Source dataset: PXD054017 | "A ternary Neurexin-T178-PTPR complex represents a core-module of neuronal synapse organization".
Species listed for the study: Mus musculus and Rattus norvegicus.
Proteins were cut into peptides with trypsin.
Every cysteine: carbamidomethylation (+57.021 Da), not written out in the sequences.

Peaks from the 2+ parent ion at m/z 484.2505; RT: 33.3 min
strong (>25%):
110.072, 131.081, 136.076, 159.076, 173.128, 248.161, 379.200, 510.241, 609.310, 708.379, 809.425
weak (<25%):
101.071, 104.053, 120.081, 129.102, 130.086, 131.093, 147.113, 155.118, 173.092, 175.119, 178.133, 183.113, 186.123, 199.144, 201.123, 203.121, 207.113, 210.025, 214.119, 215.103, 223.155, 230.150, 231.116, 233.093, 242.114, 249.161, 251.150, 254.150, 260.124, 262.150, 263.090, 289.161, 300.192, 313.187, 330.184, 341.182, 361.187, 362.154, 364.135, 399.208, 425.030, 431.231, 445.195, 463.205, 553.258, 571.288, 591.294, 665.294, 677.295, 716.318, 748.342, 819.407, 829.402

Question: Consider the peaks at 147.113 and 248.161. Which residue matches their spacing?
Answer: Spacing 101.048 -> threonine (T), residue mass 101.048.

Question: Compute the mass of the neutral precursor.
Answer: 966.486 Da, which is the difference m/z − 1.00728 multiplied by 2.

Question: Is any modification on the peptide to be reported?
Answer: Nope.

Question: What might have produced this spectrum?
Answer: SATVVMMTK 0.99

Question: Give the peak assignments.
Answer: {"y1": 147.113, "y2": 248.161, "y3": 379.200, "y4": 510.241, "y5": 609.310, "y6": 708.379, "y7": 809.425, "b2": 159.076, "b3": 260.124, "y1-H2O": 129.102, "y1-NH3": 130.086, "y2-H2O": 230.150, "y3-H2O": 361.187, "y5-H2O": 591.294, "b3-H2O": 242.114, "b4-H2O": 341.182, "b6-H2O": 571.288, "a2": 131.081, "int(AT)": 173.092, "int(TV-CO)": 173.128, "int(TV-H2O)": 183.113, "int(VV)": 199.144, "int(TV)": 201.123, "int(VM-CO)": 203.121, "int(VM)": 231.116, "int(MT)": 233.093, "int(MM)": 263.090, "int(TVV)": 300.192, "int(VVM)": 330.184, "int(VMM)": 362.154, "int(MMT)": 364.135, "int(TVVM)": 431.231, "int(VMMT)": 463.205, "Imm-M": 104.053}

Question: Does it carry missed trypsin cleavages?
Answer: Missed cleavages: none.

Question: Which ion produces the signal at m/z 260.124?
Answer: Ion: b3. m/z: 260.124. Corresponds to the first 3 residues (SAT), charge 1+.

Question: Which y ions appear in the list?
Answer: y1, y2, y3, y4, y5, y6 and y7.

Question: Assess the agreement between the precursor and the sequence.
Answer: We calculate m/z 484.2512, so the error is -1.4 ppm.